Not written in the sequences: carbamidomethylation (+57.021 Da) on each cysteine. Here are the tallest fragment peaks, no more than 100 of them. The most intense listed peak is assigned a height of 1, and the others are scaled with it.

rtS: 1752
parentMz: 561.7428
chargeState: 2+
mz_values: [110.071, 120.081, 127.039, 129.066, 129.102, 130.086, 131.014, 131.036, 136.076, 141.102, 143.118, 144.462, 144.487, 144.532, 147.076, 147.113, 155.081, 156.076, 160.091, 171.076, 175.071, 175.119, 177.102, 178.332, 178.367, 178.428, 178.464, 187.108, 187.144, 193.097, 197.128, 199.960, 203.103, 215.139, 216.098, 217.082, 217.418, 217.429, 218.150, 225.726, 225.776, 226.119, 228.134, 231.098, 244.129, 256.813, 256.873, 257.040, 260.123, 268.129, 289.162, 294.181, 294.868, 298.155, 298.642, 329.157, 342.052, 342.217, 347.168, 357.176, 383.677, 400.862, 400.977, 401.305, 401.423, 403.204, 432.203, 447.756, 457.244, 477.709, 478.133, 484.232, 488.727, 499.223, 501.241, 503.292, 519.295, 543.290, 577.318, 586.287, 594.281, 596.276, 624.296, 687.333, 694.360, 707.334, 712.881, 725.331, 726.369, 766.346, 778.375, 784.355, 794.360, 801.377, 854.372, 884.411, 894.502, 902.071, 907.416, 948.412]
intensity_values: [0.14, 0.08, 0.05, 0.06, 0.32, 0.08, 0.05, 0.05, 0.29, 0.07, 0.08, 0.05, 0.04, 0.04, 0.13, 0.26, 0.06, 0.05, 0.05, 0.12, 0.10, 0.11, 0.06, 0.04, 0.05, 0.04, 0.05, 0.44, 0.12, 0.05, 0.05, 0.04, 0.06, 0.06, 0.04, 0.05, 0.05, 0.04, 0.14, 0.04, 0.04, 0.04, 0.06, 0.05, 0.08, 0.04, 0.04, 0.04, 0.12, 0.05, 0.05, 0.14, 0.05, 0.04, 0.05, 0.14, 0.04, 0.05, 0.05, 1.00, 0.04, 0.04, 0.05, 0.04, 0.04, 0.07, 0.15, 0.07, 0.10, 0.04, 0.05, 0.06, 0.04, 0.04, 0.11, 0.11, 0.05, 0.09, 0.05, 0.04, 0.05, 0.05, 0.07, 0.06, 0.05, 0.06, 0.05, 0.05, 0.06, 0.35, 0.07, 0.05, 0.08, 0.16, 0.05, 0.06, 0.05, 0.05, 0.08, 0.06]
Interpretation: SSM[Oxidation]NTEYFK
Confidence: 99%
Modifications: oxidation on M3 | Molecular formula: C48H71N11O18S | Calculated monoisotopic mass: 1121.4699 Da | Backbone bonds with an ion: 7 of 8 | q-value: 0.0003 | Organism: Phaffia rhodozyma | Measured neutral mass: 1121.471 Da | Order not shown by the fragments: none
Peak labels:
* 147.113 = y1
* 294.181 = y2
* 457.244 = y3
* 586.287 = y4
* 687.333 = y5
* 801.377 = y6
* 948.412 = y7
* 175.071 = b2
* 129.102 = y1-H2O
* 130.086 = y1-NH3
* 784.355 = y6-NH3
* 884.411 = y7-CH4SO
* 147.076 = a2
* 120.081 = imm F
* 136.076 = imm Y

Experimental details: The biological source of the sample is Phaffia rhodozyma. Recorded for this sample: strain: CBS 6938; material: cells; time: 12 h culture; extract: K-ε-GG ubiquitin remnant peptide enrichment. The protease here was trypsin. The fragmentation method was HCD, and the measurements were made on Q Exactive HF-X.